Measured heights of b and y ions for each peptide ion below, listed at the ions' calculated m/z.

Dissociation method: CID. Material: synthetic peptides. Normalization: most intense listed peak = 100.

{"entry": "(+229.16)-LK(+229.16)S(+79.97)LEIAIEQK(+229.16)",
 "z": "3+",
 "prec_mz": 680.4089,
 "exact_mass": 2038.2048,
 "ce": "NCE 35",
 "peakList": [[343.2543, 7, "b(1)"], [350.7597, 14, "b(2)++"], [373.7341, 2, "y(4)++"], [376.2757, 40, "y(1)"], [409.2527, 2, "y(5)++"], [434.2589, 8, "b(3)++"], [465.7947, 2, "y(6)++"], [490.8009, 4, "b(4)++"], [504.3343, 57, "y(2)"], [530.3160, 1, "y(7)++"], [555.3222, 87, "b(5)++"], [586.8580, 27, "y(8)++"], [611.8643, 100, "b(6)++"], [633.3769, 89, "y(3)"], [670.3572, 4, "y(9)++"], [700.5121, 2, "b(2)"], [703.9249, 41, "b(8)++"], [746.4610, 63, "y(4)"], [768.4462, 56, "b(9)++"], [817.4981, 75, "y(5)"], [832.4755, 23, "b(10)++"], [848.9861, 4, "y(10)++"], [930.5822, 47, "y(6)"], [1059.6248, 17, "y(7)"], [1109.6372, 2, "b(5)"], [1172.7089, 15, "y(8)"], [1293.7583, 1, "b(7)"], [1339.7072, 2, "y(9)"]]}

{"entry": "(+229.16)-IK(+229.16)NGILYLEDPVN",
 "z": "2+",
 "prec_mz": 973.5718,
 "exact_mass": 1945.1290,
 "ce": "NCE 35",
 "peakList": [[329.1819, 2, "y(3)"], [444.2089, 1, "y(4)"], [549.3760, 4, "b(6)++"], [630.9077, 9, "b(7)++"], [687.4497, 5, "b(8)++"], [700.5121, 1, "b(2)"], [751.9709, 15, "b(9)++"], [802.4483, 2, "y(12)++"], [809.4844, 100, "b(10)++"], [814.5551, 3, "b(3)"], [849.3989, 2, "y(7)"], [858.0108, 11, "b(11)++"], [871.5765, 2, "b(4)"], [907.5450, 24, "b(12)++"], [984.6606, 2, "b(5)"], [1097.7446, 5, "b(6)"], [1260.8080, 4, "b(7)"], [1373.8921, 2, "b(8)"], [1502.9347, 3, "b(9)"], [1603.8893, 1, "y(12)"], [1617.9617, 6, "b(10)"]]}

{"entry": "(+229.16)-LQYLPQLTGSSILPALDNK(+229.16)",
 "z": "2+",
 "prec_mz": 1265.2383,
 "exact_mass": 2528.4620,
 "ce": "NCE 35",
 "peakList": [[376.2757, 2, "y(1)"], [471.3128, 27, "b(2)"], [490.3187, 35, "y(2)"], [605.3456, 10, "y(3)"], [634.3762, 56, "b(3)"], [718.4297, 9, "y(4)"], [747.4603, 91, "b(4)"], [789.4668, 3, "y(5)"], [844.5130, 3, "b(5)"], [886.5195, 100, "y(6)"], [892.0118, 2, "y(15)++"], [972.5716, 15, "b(6)"], [999.6036, 37, "y(7)"], [1085.6556, 18, "b(7)"], [1112.6876, 8, "y(8)"], [1186.7034, 18, "b(8)"], [1199.7197, 14, "y(9)"], [1243.7247, 4, "b(9)"], [1286.7517, 5, "y(10)"], [1330.7568, 8, "b(10)"], [1343.7732, 26, "y(11)"], [1417.7888, 8, "b(11)"], [1444.8209, 25, "y(12)"], [1530.8729, 15, "b(12)"], [1557.9049, 10, "y(13)"], [1643.9570, 44, "b(13)"], [1685.9635, 2, "y(14)"], [1783.0162, 85, "y(15)"], [1812.0469, 3, "b(15)"], [1896.1003, 8, "y(16)"], [1925.1309, 3, "b(16)"]]}

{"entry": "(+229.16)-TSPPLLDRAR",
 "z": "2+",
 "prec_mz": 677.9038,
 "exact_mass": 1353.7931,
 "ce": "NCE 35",
 "peakList": [[246.1561, 20, "y(2)"], [331.2179, 13, "b(1)"], [402.2572, 73, "y(3)"], [418.2499, 37, "b(2)"], [469.2825, 7, "y(8)++"], [512.7985, 7, "y(9)++"], [555.3295, 10, "b(8)++"], [590.8480, 80, "b(9)++"], [612.3555, 3, "b(4)"], [630.3682, 3, "y(5)"], [725.4395, 7, "b(5)"], [838.5236, 7, "b(6)"], [937.5578, 23, "y(8)"], [953.5505, 100, "b(7)"], [1024.5898, 7, "y(9)"], [1109.6516, 3, "b(8)"], [1180.6887, 17, "b(9)"]]}

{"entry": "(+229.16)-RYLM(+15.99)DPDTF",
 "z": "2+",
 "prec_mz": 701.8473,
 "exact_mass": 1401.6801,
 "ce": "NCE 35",
 "peakList": [[267.1339, 3, "y(2)"], [382.1609, 2, "y(3)"], [386.2713, 2, "b(1)"], [405.2307, 1, "b(4)++"], [462.7442, 100, "b(5)++"], [479.2137, 24, "y(4)"], [568.7840, 67, "b(7)++"], [594.2406, 1, "y(5)"], [619.3079, 10, "b(8)++"], [662.4187, 3, "b(3)"], [809.4541, 2, "b(4)"], [924.4811, 44, "b(5)"]]}

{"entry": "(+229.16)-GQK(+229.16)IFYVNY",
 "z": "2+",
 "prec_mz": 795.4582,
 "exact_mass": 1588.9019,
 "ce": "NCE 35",
 "peakList": [[296.1241, 1, "y(2)"], [443.2997, 5, "b(4)++"], [516.8339, 22, "b(5)++"], [598.3656, 36, "b(6)++"], [647.8998, 49, "b(7)++"], [705.3243, 100, "y(5)"], [772.5081, 9, "b(3)"], [885.5922, 5, "b(4)"], [1032.6606, 5, "b(5)"], [1175.6663, 1, "y(7)"], [1195.7240, 4, "b(6)"], [1294.7924, 3, "b(7)"]]}

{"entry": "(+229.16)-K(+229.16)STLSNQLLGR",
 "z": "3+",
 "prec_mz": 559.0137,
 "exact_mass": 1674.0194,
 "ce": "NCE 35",
 "peakList": [[175.1190, 3, "y(1)"], [232.1404, 2, "y(2)"], [294.2177, 7, "b(1)++"], [337.7337, 6, "b(2)++"], [345.2245, 4, "y(3)"], [388.2575, 19, "b(3)++"], [444.7996, 25, "b(4)++"], [458.3085, 9, "y(4)"], [488.3156, 17, "b(5)++"], [544.8066, 34, "y(10)++"], [545.3370, 20, "b(6)++"], [586.3671, 6, "y(5)"], [587.4281, 8, "b(1)"], [609.3663, 100, "b(7)++"], [665.9084, 74, "b(8)++"], [674.4601, 1, "b(2)"], [700.4100, 10, "y(6)"], [722.4504, 24, "b(9)++"], [750.9611, 28, "b(10)++"], [775.5078, 4, "b(3)"], [787.4421, 22, "y(7)"], [888.5919, 2, "b(4)"], [900.5261, 11, "y(8)"], [1001.5738, 3, "y(9)"], [1088.6058, 7, "y(10)"], [1089.6669, 7, "b(6)"]]}

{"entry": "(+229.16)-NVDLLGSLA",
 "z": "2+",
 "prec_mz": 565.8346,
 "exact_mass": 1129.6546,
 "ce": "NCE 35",
 "peakList": [[203.1390, 12, "y(2)"], [347.1925, 25, "y(4)"], [460.2766, 12, "y(5)"], [671.3926, 25, "b(4)"], [784.4766, 50, "b(5)"], [841.4981, 12, "b(6)"], [928.5301, 100, "b(7)"]]}

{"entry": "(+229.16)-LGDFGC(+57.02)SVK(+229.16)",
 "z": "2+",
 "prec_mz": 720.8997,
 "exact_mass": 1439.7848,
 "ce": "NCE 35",
 "peakList": [[343.2543, 9, "b(1)"], [376.2757, 19, "y(1)"], [400.2757, 5, "b(2)"], [475.3441, 6, "y(2)"], [515.3027, 89, "b(3)"], [562.3762, 7, "y(3)"], [662.3711, 7, "b(4)"], [779.4283, 11, "y(5)"], [879.4232, 4, "b(6)"], [926.4967, 100, "y(6)"], [966.4553, 7, "b(7)"], [1041.5237, 6, "y(7)"], [1065.5237, 10, "b(8)"], [1098.5452, 21, "y(8)"]]}

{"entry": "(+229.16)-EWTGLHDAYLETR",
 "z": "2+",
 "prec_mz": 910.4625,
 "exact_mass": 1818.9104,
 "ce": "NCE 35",
 "peakList": [[276.1666, 11, "y(2)"], [359.2128, 19, "b(1)"], [376.7005, 1, "y(6)++"], [405.2092, 2, "y(3)"], [477.2558, 3, "b(6)++"], [518.2933, 7, "y(4)"], [534.7692, 14, "b(7)++"], [545.2921, 15, "b(2)"], [559.2855, 1, "y(9)++"], [570.2878, 14, "b(8)++"], [587.7962, 1, "y(10)++"], [638.3200, 4, "y(11)++"], [646.3398, 11, "b(3)"], [651.8195, 11, "b(9)++"], [681.3566, 11, "y(5)"], [703.3613, 13, "b(4)"], [708.3615, 8, "b(10)++"], [731.3597, 5, "y(12)++"], [752.3937, 100, "y(6)"], [772.8828, 10, "b(11)++"], [816.4453, 27, "b(5)"], [823.4066, 4, "b(12)++"], [867.4207, 19, "y(7)"], [953.5042, 12, "b(6)"], [1004.4796, 21, "y(8)"], [1068.5311, 81, "b(7)"], [1117.5636, 9, "y(9)"], [1139.5682, 16, "b(8)"], [1174.5851, 22, "y(10)"], [1275.6328, 23, "y(11)"], [1302.6316, 8, "b(9)"], [1415.7157, 4, "b(10)"], [1461.7122, 17, "y(12)"], [1544.7583, 16, "b(11)"], [1645.8059, 7, "b(12)"]]}

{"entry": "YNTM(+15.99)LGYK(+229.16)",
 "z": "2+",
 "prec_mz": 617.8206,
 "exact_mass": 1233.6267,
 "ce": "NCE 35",
 "peakList": [[278.1135, 5, "b(2)"], [355.2259, 1, "y(4)++"], [376.2757, 49, "y(1)"], [379.1612, 5, "b(3)"], [428.7436, 4, "y(5)++"], [479.2675, 36, "y(6)++"], [526.1966, 10, "b(4)"], [536.2889, 5, "y(7)++"], [539.3391, 28, "y(2)"], [596.3605, 100, "y(3)"], [639.2807, 16, "b(5)"], [696.3021, 6, "b(6)"], [709.4446, 42, "y(4)"], [856.4800, 12, "y(5)"], [859.3655, 10, "b(7)"], [957.5276, 10, "y(6)"]]}

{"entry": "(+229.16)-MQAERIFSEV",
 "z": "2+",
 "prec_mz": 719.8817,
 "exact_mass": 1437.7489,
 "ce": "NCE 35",
 "peakList": [[361.2107, 15, "b(1)"], [423.2287, 23, "b(5)++"], [440.2322, 65, "y(7)++"], [479.7707, 8, "b(6)++"], [489.2693, 38, "b(2)"], [539.7800, 12, "y(9)++"], [553.3049, 19, "b(7)++"], [560.3064, 8, "b(3)"], [596.8209, 23, "b(8)++"], [661.3422, 100, "b(9)++"], [689.3490, 27, "b(4)"], [750.4145, 23, "y(6)"], [845.4501, 4, "b(5)"], [879.4570, 4, "y(7)"], [950.4942, 15, "y(8)"], [1078.5527, 19, "y(9)"], [1105.6025, 4, "b(7)"]]}

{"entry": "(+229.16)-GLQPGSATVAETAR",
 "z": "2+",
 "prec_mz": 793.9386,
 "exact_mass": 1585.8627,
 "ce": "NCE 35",
 "peakList": [[287.1917, 13, "b(1)"], [347.2037, 9, "y(3)"], [400.2757, 25, "b(2)"], [453.2380, 3, "y(9)++"], [476.2463, 1, "y(4)"], [528.3343, 65, "b(3)"], [530.2751, 3, "y(11)++"], [547.2834, 4, "y(5)"], [594.3044, 4, "y(12)++"], [625.3871, 3, "b(4)"], [646.3519, 6, "y(6)"], [682.4086, 9, "b(5)"], [747.3995, 25, "y(7)"], [769.4406, 9, "b(6)"], [818.4366, 3, "y(8)"], [840.4777, 4, "b(7)"], [905.4687, 4, "y(9)"], [941.5254, 9, "b(8)"], [962.4902, 7, "y(10)"], [1040.5938, 13, "b(9)"], [1059.5430, 100, "y(11)"], [1111.6309, 7, "b(10)"], [1187.6014, 12, "y(12)"], [1240.6735, 10, "b(11)"], [1300.6855, 6, "y(13)"], [1341.7212, 1, "b(12)"], [1412.7583, 7, "b(13)"]]}